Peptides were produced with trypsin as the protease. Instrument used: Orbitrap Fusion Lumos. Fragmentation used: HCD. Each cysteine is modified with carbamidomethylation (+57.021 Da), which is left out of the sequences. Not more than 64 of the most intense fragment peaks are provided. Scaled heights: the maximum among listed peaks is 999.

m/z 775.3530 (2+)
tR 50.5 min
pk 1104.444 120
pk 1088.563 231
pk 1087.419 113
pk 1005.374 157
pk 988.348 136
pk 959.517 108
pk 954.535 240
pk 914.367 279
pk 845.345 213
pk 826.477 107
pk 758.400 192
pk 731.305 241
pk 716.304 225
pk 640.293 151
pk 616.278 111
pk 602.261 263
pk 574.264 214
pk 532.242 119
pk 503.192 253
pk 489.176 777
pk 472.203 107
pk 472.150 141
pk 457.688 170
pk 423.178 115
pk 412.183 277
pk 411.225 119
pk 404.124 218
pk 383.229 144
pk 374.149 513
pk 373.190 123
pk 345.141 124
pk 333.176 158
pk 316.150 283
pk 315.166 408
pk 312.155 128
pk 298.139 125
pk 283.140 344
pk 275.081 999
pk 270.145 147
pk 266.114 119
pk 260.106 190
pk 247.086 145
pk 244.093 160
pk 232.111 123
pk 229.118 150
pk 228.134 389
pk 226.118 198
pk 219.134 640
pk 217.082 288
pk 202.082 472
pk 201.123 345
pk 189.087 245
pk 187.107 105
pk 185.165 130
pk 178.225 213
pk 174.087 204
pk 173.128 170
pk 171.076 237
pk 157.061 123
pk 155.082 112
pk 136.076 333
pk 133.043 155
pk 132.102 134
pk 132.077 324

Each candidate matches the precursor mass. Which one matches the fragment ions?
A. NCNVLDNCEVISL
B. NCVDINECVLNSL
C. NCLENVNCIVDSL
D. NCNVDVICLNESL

It's B: NCVDINECVLNSL.

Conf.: high
Labelled peaks:
* 132.10 = y1
* 219.13 = y2
* 333.18 = y3
* 275.08 = b2
* 374.15 = b3
* 489.18 = b4
* 602.26 = b5
* 716.30 = b6
* 845.35 = b7
* 1005.37 = b8
* 1104.44 = b9
* 201.12 = y2-H2O
* 315.17 = y3-H2O
* 316.15 = y3-NH3
* 472.15 = b4-NH3
* 988.35 = b8-NH3
* 1087.42 = b9-NH3
* 247.09 = a2
* 574.26 = a5
* 373.19 = internal CVL
* 404.12 = internal NEC
* 472.20 = internal DINE
* 503.19 = internal NECV
* 133.04 = immonium C(cam)